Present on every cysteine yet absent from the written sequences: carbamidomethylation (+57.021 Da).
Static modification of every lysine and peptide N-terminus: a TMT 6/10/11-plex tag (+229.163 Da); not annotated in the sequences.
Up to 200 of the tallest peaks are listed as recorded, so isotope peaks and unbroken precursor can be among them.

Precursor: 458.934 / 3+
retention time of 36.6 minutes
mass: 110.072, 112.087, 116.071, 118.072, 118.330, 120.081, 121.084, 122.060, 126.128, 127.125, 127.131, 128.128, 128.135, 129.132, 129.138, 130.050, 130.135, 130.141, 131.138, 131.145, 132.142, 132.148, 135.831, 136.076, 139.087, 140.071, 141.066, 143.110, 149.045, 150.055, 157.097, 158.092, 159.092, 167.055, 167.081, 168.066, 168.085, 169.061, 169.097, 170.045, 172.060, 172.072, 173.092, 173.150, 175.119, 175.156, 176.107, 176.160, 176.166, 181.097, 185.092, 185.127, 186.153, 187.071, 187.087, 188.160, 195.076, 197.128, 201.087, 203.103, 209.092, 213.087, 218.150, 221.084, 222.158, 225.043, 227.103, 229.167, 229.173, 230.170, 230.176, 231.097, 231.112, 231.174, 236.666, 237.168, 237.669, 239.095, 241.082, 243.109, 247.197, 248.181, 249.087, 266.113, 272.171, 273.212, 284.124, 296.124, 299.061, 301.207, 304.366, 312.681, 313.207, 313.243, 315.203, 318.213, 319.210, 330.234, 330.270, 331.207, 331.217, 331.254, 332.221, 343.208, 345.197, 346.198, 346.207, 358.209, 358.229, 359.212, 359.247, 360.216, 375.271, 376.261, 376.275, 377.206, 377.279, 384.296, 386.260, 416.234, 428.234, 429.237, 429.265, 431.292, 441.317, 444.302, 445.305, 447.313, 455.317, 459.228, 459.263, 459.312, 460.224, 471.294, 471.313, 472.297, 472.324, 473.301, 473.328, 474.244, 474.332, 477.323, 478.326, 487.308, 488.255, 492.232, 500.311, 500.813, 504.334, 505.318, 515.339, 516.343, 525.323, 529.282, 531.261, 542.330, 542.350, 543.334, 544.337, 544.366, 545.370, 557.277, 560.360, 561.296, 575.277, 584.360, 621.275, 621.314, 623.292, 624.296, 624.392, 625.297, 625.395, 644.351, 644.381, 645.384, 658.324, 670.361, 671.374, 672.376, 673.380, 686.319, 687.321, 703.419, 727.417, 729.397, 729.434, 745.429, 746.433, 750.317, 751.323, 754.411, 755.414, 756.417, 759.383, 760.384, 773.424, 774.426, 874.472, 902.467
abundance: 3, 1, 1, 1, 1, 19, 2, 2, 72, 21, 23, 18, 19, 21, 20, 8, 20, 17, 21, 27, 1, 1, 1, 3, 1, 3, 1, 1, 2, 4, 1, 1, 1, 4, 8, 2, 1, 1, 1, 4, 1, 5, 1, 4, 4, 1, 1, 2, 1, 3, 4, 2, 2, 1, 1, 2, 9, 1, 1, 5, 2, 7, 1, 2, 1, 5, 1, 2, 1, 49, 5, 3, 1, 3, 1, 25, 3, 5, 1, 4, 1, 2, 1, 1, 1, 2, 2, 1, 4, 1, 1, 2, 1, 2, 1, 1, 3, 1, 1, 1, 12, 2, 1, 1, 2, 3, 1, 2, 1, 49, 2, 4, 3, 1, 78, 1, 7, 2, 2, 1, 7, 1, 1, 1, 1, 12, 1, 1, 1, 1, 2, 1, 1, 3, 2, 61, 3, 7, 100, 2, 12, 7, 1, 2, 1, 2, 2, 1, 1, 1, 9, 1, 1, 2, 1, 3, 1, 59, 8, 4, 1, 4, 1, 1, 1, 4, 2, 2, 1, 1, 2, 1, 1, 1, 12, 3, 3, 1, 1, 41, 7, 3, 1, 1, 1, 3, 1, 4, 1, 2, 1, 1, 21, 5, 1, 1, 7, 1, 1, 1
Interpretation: ELAETEPK
Est. probability: 99%
Close rivals: none in contention
Chemical formula: C55[13C]8H105N11[15N]2O20
Theoretical neutral mass: 1373.7808 Da
Intensity explained: 76%
Backbone bonds with an ion: 7 of 7
Protein: Structural maintenance of chromosomes protein 3 (SMC3, Q9UQE7)
Neutral mass: 1373.780 Da
Residues the ladder does not order: none
Peak assignments: 126.128 tag reporter; 127.125 tag reporter; 127.131 tag reporter; 128.128 tag reporter; 128.135 tag reporter; 129.132 tag reporter; 129.138 tag reporter; 130.135 tag reporter; 130.141 tag reporter; 131.138 tag reporter; 131.145 tag reporter; 132.142 tag reporter isotope; 132.148 tag reporter isotope; 173.092 internal AE-28; 185.127 internal LA; 201.087 internal AE; 203.103 internal ET-28; 209.092 internal EP-18; 213.087 internal ET-18; 227.103 internal EP; 230.170 tag ion; 231.097 internal ET; 237.168 y2^2; 237.669 y2^2 isotope; 331.217 a1; 332.221 a1 isotope; 343.208 y4-18^2; 359.212 b1; 359.247 y1-17; 360.216 b1 isotope; 376.275 y1; 377.279 y1 isotope; 444.302 a2; 445.305 a2 isotope; 455.317 y2-18; 472.297 b2; 473.301 b2 isotope; 473.328 y2; 474.332 y2 isotope; 515.339 a3; 516.343 a3 isotope; 525.323 b3-18; 543.334 b3; 544.337 b3 isotope; 584.360 y3-18; 644.381 a4; 645.384 a4 isotope; 672.376 b4; 673.380 b4 isotope; 703.419 y4; 745.429 a5; 746.433 a5 isotope; 755.414 b5-18; 756.417 b5-18 isotope; 773.424 b5; 774.426 b5 isotope; 874.472 a6; 902.467 b6

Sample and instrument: Species: Homo sapiens. Sample details: run type: fraction series; material: cells; fraction: 2. Digest: trypsin. Instrument = Q Exactive HF; fragmentation = HCD.